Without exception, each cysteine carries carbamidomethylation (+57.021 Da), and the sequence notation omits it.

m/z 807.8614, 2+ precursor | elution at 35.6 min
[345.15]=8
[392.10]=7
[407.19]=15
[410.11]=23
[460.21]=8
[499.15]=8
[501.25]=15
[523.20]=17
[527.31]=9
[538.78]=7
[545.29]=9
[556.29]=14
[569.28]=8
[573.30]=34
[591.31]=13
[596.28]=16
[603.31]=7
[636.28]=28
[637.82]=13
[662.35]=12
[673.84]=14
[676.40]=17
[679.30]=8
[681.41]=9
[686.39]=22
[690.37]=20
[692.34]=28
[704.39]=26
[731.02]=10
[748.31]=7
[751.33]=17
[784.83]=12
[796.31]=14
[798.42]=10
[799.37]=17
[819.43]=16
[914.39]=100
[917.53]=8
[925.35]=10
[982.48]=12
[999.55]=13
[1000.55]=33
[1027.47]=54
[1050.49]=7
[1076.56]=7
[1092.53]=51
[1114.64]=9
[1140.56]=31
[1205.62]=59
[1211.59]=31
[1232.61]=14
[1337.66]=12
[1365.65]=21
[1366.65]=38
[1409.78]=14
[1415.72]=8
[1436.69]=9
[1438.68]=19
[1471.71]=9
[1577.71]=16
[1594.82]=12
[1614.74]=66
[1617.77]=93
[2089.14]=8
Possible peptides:
1. KLDGLYECILCAC	secure
Calculated monoisotopic mass: 1613.7252 Da | Mass error: -10.5 ppm | Intensity explained: 22% | Bonds covered: 8 of 12 | Measured neutral mass: 1613.708 Da | Specificity: one end was not made by the enzyme
Fragment matches: 345.15 is int(LCA) | 392.10 is y3-H2O | 410.11 is y3 | 523.20 is y4 | 527.31 is b5 | 603.31 is b10(2+) | 636.28 is y5 | 690.37 is b6 | 796.31 is y6 | 925.35 is y7 | 1092.53 is b9 | 1205.62 is b10 | 1365.65 is b11 | 1436.69 is b12

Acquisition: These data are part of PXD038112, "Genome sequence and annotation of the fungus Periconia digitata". Sample origin: Periconia digitata. Sample details: strain: Y3 (CNCM I-4278); material: mycelium. Proteins were proteolysed with trypsin. Spectrometer: timsTOF Pro.